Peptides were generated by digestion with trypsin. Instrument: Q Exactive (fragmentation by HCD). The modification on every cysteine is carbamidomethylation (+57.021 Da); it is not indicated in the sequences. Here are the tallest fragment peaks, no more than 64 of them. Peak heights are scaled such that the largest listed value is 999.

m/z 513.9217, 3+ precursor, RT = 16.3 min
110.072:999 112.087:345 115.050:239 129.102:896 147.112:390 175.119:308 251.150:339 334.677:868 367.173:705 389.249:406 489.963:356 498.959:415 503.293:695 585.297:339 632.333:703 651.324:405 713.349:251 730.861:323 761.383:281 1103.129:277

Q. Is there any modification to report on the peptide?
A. Yes, the peptide is modified: a diglycine remnant of ubiquitin on K11.

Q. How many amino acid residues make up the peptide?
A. The peptide has 12 residues.

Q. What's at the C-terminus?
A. Lysine (K)

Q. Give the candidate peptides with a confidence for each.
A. TQHIGNQEENK(+114.04)K (prob. 99%)

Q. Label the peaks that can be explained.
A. 110.072 -> imm. H | 129.102 -> y1-H2O | 147.112 -> y1 | 251.150 -> int(HI) | 367.173 -> b3 | 389.249 -> y2 | 503.293 -> y3 | 632.333 -> y4 | 651.324 -> b6 | 761.383 -> y5

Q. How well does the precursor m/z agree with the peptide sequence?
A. Error in ppm: -0.3 (calculated m/z 513.9219).